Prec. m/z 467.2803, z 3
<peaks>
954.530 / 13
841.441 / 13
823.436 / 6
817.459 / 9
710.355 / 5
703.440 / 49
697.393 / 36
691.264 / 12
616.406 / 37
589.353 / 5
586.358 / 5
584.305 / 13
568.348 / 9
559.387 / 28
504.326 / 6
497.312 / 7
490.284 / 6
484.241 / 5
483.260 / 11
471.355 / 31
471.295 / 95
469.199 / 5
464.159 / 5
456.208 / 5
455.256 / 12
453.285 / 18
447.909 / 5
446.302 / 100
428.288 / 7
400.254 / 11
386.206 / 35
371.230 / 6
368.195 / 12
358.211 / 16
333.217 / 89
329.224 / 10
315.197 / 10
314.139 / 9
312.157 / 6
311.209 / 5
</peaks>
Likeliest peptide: IKASAPESGLLSKV (0.99)
Modifications: none; Calculated monoisotopic mass: 1398.8082 Da; Cleavages seen: 8 of 13; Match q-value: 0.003; From protein: Isochorismatase domain-containing protein 1 (Cadr_000004590, A0A5N4EES0); Organism: Camelus dromedarius; Observed mass: 1398.819 Da; Order not shown by the fragments: I1-S4, S12-V14
What each peak is: 446.30 y4, 471.30 b5, 333.22 y3, 703.44 y7, 616.41 y6, 697.39 b7, 559.39 y5, 453.29 b5-H2O, 358.21 internal-KASA, 954.53 b10, 841.44 b9, 400.25 b4, 568.35 b6, 314.14 internal-PES, 428.29 y4-H2O, 371.23 internal-SGLL, 823.44 b9-H2O, 484.24 internal-PESGL

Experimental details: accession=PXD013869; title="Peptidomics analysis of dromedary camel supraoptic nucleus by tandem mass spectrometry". The sample derives from Camelus dromedarius. Prep note: protease digestion skipped. Mass spectrometer: impact HD.